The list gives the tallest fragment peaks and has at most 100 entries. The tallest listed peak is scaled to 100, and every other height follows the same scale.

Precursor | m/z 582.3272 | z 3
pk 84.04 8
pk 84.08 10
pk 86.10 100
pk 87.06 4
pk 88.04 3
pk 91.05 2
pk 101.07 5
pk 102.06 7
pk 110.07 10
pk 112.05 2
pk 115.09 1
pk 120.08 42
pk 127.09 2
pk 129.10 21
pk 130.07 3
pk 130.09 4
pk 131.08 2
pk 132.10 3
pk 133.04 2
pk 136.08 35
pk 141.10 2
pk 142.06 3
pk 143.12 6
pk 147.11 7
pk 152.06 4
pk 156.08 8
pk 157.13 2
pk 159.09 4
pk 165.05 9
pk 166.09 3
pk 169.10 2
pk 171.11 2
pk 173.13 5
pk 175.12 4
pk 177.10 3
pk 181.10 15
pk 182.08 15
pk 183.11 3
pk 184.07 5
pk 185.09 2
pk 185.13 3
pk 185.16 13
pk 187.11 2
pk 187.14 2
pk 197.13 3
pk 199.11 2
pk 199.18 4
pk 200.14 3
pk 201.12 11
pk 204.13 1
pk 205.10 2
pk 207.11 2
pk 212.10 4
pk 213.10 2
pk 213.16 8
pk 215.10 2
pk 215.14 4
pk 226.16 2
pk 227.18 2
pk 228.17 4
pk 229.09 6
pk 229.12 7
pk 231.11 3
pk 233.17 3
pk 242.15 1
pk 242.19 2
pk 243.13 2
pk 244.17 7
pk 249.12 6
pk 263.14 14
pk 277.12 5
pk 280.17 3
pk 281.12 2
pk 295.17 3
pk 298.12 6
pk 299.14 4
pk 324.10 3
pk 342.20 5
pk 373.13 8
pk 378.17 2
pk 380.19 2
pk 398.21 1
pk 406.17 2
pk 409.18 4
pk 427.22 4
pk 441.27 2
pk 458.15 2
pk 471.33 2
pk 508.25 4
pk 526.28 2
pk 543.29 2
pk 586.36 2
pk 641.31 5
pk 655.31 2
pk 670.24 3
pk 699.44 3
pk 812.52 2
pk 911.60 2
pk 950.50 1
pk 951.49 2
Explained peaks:
- 147.11: y1 +K
- 244.17: y2 +P
- 471.33: y4 +VK
- 586.36: y5 +D
- 699.44: y6 +I
- 812.52: y7 +I
- 911.60: y8 +V
- 324.10: b2 +YC[Carbamidomethyl]
- 129.10: y1-H2O
- 130.09: y1-NH3
- 226.16: y2-H2O
- 281.12: int PNS-H2O
- 299.14: int PNS
- 342.20: int IID
- 441.27: int VIID
- 84.08: imm. K-NH3
- 86.10: imm. L/I
- 87.06: imm. N
- 88.04: imm. D
- 133.04: imm. C(cam)
- 136.08: imm. Y
Matches:
1. YC[Carbamidomethyl]PNSVLVIIDVKPK [99%]
Formula: C80H133N19O22S
Precursor error: +0.3 ppm
Share of listed intensity explained: 38%
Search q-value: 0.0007
Observed mass: 1743.960 Da
Order not shown by the fragments: Y1-C2, P3-L7, V12-K13

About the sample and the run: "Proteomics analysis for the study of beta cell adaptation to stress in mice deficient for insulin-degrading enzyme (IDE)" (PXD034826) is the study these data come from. Species: Mus musculus. Experimental condition: strain: NOD; material: pancreatic islets. Peptides were generated by digestion with trypsin. Source instrument: timsTOF. The software merged each recognised isotope cluster into one peak at charge 1.